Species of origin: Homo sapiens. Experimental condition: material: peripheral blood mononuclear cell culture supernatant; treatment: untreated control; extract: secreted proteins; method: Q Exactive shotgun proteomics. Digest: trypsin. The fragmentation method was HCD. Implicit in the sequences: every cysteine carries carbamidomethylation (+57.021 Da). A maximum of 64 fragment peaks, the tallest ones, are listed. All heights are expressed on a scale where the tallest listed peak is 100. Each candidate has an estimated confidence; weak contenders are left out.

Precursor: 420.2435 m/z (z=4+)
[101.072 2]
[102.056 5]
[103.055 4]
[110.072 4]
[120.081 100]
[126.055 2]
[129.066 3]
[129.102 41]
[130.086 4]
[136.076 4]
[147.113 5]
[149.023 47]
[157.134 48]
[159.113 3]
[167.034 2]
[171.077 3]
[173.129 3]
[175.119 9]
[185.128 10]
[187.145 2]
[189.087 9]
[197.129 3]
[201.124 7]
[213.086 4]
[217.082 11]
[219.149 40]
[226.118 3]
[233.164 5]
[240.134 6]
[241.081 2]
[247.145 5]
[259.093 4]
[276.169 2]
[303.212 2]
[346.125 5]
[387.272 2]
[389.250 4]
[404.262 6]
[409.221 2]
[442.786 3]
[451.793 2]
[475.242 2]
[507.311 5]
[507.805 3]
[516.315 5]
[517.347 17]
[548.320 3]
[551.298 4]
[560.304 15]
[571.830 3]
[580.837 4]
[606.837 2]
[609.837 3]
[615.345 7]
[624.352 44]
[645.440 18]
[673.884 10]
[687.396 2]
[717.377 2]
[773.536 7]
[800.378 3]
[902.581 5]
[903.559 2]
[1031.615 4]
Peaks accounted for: 147.113 is y1 +K, 303.212 is y2 +R, 404.262 is y3 +T, 517.347 is y4 +L, 645.440 is y5 +K, 773.536 is y6 +K, 387.272 is y6²⁺, 902.581 is y7 +E, 451.793 is y7²⁺, 1031.615 is y8 +E, 516.315 is y8²⁺, 580.837 is y9²⁺ +E, 624.352 is y10²⁺ +S, 673.884 is y11²⁺ +V, 185.128 is b2 +AL, 129.102 is y1-H2O, 130.086 is y1-NH3, 442.786 is y7-H2O²⁺, 507.311 is y8-H2O²⁺, 507.805 is y8-NH3²⁺, 571.830 is y9-H2O²⁺, 615.345 is y10-H2O²⁺, 157.134 is a2, 189.087 is int. SE-CO, 217.082 is int. SE, 219.149 is int. FV-CO, 241.081 is int. EE-H2O, 247.145 is int. FV, 259.093 is int. EE, 346.125 is int. SEE, 102.056 is imm. E, 120.081 is imm. F
Call: ALFVSEEEKKLTRK
Assignment confidence: confident, 99%
Theoretical neutral mass: 1676.9461 Da; Precursor mass error: -0.7 ppm; Cleavages seen: 12 of 13; Protein: Complement factor B (CFB, P00751); Location: 630-643; Taxon: Homo sapiens; Measured neutral mass: 1676.945 Da